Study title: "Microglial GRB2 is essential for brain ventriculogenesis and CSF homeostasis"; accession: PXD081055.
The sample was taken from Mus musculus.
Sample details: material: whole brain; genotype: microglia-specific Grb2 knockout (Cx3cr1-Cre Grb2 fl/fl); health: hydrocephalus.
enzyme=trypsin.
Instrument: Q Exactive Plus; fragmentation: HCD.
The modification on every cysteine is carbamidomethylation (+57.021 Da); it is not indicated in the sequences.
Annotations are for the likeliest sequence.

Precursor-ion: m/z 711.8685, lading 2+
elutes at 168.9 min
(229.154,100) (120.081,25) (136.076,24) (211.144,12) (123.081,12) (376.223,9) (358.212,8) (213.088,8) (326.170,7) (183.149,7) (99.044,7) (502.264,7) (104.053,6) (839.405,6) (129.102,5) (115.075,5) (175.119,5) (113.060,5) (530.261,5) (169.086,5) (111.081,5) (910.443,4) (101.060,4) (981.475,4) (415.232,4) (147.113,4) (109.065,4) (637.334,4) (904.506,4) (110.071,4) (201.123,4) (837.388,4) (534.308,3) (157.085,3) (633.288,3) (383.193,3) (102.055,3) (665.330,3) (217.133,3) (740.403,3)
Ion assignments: {"y(2)": 229.154, "y(3)": 376.223, "b(6)": 633.288, "b(8)": 837.388, "y(2)-H2O": 211.144, "y(3)-H2O": 358.212, "int. PD": 213.088, "int. PDI": 326.170, "int. PDIG": 383.193, "int. IGFP": 415.232, "int. PDIGF": 530.261, "F immonium": 120.081, "Y immonium": 136.076}
Ranking:
1. SGYPDIGFPLFPL [favoured, 80%]
2. other [outside chance, 20%]
Observed mass: 1421.722 Da